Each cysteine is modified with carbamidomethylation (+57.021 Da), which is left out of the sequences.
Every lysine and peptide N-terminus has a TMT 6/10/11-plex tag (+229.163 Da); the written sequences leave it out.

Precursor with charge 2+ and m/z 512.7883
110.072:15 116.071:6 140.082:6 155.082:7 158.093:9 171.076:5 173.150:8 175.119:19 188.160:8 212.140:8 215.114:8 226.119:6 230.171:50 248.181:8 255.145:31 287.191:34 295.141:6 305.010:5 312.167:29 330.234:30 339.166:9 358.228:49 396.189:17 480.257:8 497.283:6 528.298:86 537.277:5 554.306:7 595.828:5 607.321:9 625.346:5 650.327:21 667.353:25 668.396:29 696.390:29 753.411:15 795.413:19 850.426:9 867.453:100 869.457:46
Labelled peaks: 175.12 y1+ +R; 497.28 y5+; 554.31 y6+ +G; 667.35 y7+ +P(+15.99); 287.19 b1+ +G; 358.23 b2+ +A; 528.30 b4+ +P(+15.99)G; 625.35 b5+ +P; 696.39 b6+ +A; 753.41 b7+ +G; 158.09 y1-NH3+; 255.15 y2-NH3+; 312.17 y3-NH3+; 480.26 y5-NH3+; 537.28 y6-NH3+; 650.33 y7-NH3+; 330.23 a2+; 668.40 a6+; 155.08 int GP; 171.08 int P(+15.99)G; 226.12 int GPA; 339.17 int AP(+15.99)GP; 396.19 int P(+15.99)GPAG; 230.17 whole tag
Potential peptides: {"GAP(+15.99)GPAGPR": "probable, 90%"}
Mods: oxidation on P3
Formula: C41[13C]4H74N13[15N]O13
Theoretical neutral mass: 1023.5664 Da
Precursor error: -4.3 ppm
Intensity explained: 67%
Backbone bonds with an ion: 8 of 8
Species: Danio rerio

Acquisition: Derived from Danio rerio. Sample details: material: testis; time: 21 days exposure. Enzyme: trypsin. Acquisition was done on Q Exactive.